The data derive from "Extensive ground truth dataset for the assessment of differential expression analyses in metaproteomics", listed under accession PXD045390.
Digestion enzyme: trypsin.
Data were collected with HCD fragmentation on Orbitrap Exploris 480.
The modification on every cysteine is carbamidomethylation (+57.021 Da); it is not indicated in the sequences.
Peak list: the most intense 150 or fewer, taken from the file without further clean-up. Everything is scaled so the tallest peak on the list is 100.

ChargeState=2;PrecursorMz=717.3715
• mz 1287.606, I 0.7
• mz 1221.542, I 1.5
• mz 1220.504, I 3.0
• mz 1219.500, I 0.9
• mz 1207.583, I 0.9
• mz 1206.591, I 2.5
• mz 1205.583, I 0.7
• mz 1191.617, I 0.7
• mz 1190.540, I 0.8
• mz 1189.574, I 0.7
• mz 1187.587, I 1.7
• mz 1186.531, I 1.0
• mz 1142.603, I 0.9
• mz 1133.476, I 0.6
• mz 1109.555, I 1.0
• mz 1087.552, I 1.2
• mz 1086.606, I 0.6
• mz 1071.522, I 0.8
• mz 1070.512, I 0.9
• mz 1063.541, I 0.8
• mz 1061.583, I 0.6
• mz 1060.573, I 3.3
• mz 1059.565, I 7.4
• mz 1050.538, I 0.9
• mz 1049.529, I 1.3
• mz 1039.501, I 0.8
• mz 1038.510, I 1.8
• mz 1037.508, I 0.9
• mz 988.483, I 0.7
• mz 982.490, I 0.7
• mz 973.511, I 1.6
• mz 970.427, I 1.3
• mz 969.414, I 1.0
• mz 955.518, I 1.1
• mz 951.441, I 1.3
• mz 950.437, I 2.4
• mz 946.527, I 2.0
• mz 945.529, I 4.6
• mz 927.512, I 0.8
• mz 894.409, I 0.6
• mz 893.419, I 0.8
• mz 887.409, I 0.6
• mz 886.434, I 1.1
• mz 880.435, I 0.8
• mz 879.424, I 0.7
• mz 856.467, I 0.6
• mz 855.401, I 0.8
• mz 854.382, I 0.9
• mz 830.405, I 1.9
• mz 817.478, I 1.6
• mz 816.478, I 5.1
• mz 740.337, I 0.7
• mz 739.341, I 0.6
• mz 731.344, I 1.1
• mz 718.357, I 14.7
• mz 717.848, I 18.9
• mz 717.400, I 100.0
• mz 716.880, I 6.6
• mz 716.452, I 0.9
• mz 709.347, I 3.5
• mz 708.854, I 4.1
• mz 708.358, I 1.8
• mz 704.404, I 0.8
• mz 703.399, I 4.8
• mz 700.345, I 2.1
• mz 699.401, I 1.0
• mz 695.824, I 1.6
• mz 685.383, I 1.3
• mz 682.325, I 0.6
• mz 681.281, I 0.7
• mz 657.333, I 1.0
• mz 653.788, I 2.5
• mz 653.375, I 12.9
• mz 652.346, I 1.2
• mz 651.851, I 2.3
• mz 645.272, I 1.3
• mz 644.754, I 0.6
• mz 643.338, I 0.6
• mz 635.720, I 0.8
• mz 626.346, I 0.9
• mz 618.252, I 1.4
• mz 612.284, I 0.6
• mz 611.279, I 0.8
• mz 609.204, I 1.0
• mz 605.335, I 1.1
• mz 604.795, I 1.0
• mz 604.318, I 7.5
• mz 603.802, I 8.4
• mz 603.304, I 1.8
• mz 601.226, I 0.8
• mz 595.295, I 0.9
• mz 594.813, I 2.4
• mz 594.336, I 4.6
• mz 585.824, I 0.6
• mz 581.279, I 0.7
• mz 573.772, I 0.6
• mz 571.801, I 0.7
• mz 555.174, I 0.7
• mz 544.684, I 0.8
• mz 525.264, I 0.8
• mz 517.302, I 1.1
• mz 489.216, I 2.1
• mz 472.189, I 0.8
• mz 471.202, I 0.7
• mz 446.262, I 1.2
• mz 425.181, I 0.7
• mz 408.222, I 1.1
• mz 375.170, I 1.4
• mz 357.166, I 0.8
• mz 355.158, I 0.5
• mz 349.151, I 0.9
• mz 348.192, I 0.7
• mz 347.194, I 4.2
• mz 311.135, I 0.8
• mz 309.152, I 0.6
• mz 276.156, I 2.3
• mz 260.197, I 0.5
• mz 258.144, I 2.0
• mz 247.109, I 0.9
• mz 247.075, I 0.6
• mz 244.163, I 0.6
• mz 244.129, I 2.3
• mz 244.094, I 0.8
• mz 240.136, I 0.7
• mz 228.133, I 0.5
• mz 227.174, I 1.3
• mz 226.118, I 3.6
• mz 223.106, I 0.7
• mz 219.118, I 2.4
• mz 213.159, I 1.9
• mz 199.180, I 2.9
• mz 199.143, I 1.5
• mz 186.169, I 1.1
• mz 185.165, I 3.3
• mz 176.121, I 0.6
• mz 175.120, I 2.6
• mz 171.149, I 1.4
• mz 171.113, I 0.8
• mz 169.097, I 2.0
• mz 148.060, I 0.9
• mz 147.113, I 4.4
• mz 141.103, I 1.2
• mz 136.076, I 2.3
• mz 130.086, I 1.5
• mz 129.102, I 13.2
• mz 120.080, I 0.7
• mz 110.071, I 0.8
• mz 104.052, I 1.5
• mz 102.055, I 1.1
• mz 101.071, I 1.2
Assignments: y1 +K (147.113) | y2 +E (276.156) | y3 +A (347.194) | y4 +V (446.262) | y5 +A (517.302) | y7 +VS (703.399) | y8 +L (816.478) | y9 +E (945.529) | y10 +N (1059.565) | y11++ +K (594.336) | y12++ +N[Deamidated] (651.851) | b2 +MN[Deamidated] (247.075) | b3 +K (375.170) | b4 +N (489.216) | b5 +E (618.252) | b6 +L (731.344) | b7 +V (830.405) | b9 +SA (988.483) | b10 +V (1087.552) | y1-H2O (129.102) | y1-NH3 (130.086) | y2-H2O (258.144) | y7-H2O (685.383) | y9-H2O (927.512) | y11-NH3++ (585.824) | y12-NH3++ (643.338) | b4-H2O (471.202) | b4-NH3 (472.189) | b5-NH3 (601.226) | b6-H2O++ (357.166) | b10-NH3 (1070.512) | p-H2O++ (708.358) | p-NH3++ (708.854) | Imm-E (102.055) | Imm-M (104.052) | y7 M+1 (704.404) | y8 M+1 (817.478) | y9 M+1 (946.527) | y10 M+1 (1060.573) | y10 M+2 (1061.583) | b10-NH3 M+1 (1071.522)
Ranked matches:
* MN[Deamidated]KNELVSAVAEK, 99%
Mods: deamidation on N2; Molecular formula: C60H104N16O22S; Calculated monoisotopic mass: 1432.7232 Da; Mass error: +3.7 ppm; Explained intensity: 25%; Backbone bonds with an ion: 12 of 12; Precursor neutral mass: 1432.728 Da; Order taken from the database: none